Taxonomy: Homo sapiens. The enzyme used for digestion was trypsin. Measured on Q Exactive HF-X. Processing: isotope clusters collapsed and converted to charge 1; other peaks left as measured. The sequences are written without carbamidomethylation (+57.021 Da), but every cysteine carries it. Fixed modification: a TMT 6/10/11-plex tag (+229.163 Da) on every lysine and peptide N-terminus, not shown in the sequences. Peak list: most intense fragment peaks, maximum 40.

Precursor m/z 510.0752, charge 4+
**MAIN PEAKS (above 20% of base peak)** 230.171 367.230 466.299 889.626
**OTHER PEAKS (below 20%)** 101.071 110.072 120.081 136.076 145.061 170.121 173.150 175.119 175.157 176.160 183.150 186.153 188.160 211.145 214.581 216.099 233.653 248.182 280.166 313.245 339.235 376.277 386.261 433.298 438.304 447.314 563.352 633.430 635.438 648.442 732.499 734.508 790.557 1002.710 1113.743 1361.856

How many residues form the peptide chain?
13 residues.

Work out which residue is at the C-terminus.
That is lysine (K).

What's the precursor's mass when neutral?
The m/z less the proton mass (1.00728), all multiplied by 4, is 2036.272 Da.

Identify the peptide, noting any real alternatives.
HVPLSGSQIVKGK
Estimated confidence: 0.99

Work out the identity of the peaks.
230.171 is tag ion | 367.230 is b(1) | 466.299 is b(2) | 889.626 is y(4) | 339.235 is a(1) | 790.557 is y(3) | 183.150 is internal PL-CO | 376.277 is y(1) | 1002.710 is y(5) | 433.298 is y(2) | 110.072 is imm(H) | 438.304 is a(2) | 563.352 is b(3) | 101.071 is imm(Q) | 211.145 is internal PL | 233.653 is b(2)²⁺ | 1361.856 is y(9) | 1113.743 is y(6)-NH3 | 216.099 is internal SQ | 145.061 is internal SG

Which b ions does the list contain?
b1, b2 and b3.

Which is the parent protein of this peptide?
DNA-directed RNA polymerase I subunit RPA34 (POLR1G, O15446), residues 60 to 72.

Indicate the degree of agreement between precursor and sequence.
The calculated m/z comes out at 510.0751, for an error of +0.1 ppm.

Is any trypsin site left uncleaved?
Missed after K11; count 1.